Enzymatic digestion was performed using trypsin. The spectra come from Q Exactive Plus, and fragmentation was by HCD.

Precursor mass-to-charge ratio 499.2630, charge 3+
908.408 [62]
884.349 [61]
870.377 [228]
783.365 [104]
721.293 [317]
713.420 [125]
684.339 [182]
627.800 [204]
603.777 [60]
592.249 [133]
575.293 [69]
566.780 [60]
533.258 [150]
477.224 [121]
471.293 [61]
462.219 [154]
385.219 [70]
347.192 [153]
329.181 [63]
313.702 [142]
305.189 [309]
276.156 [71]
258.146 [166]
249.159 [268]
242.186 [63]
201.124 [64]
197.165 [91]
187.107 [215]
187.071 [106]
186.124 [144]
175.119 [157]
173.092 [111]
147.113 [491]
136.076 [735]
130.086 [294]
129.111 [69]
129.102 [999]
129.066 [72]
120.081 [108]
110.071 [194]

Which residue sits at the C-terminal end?
K, that is, lysine.

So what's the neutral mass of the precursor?
Evaluating 3 × (m/z − 1.00728) gives 1494.767 Da.

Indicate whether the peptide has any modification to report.
Yes. The peptide carries the following: deamidation on N5 and deamidation on Q12.

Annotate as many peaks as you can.
147.113 y1 +K
276.156 y2 +Q[Deamidated]
347.192 y3 +A
462.219 y4 +D
533.258 y5 +A
783.365 y7 +SY
870.377 y8 +S
627.800 y11++ +IRN[Deamidated]
684.339 y12++ +I
242.186 b2 +KI
313.702 b5++ +IRN[Deamidated]
713.420 b6 +S
575.293 b10++
129.102 y1-H2O
130.086 y1-NH3
258.146 y2-H2O
329.181 y3-H2O
305.189 b5-NH3++
566.780 b10-NH3++
187.071 int(AD)
385.219 int(IRN[Deamidated])
136.076 immonium Y

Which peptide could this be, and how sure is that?
KIIRN[Deamidated]SSYADAQ[Deamidated]K
Reliability: secure

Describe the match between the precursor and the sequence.
We calculate m/z 499.2632, so the error is -0.4 ppm.